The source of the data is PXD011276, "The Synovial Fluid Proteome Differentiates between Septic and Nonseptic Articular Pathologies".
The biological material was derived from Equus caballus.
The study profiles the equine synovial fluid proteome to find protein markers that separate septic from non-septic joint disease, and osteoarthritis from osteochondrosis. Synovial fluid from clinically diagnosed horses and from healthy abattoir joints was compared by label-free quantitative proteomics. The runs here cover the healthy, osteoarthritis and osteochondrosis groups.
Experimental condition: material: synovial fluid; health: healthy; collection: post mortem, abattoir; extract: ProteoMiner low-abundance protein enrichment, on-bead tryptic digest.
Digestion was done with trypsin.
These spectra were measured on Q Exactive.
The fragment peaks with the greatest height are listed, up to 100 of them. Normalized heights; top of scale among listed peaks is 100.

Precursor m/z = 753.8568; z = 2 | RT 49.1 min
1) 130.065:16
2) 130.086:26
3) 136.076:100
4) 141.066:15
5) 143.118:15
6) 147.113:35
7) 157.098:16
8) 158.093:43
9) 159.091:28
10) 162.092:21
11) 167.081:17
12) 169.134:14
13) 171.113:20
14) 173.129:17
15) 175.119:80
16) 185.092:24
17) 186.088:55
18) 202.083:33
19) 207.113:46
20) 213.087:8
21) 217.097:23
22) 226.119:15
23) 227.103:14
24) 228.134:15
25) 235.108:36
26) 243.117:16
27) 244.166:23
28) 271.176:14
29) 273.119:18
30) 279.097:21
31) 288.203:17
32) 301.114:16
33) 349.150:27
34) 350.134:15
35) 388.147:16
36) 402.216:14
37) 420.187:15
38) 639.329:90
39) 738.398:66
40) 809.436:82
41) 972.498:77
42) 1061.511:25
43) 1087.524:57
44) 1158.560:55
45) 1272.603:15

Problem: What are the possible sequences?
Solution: {"FSNADYAVGYMLR": 0.99}

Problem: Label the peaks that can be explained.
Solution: y1 (175.119) | y2 (288.203) | y5 (639.329) | y6 (738.398) | y7 (809.436) | y8 (972.498) | y9 (1087.524) | y10 (1158.560) | y11 (1272.603) | b2 (235.108) | b3 (349.150) | b4 (420.187) | y1-NH3 (158.093) | y2-NH3 (271.176) | y3-NH3 (402.216) | b2-H2O (217.097) | a2 (207.113) | AV-CO internal (143.118) | VG internal (157.098) | AV internal (171.113) | NA internal (186.088) | SN internal (202.083) | AVG internal (228.134) | SNA internal (273.119) | DY internal (279.097) | NAD internal (301.114) | ADY internal (350.134) | SNAD internal (388.147) | Y immonium (136.076)

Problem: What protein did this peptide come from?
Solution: Chitinase-3-like protein 1 (CHI3L1, A0A3Q2LG11), residues 238 to 250.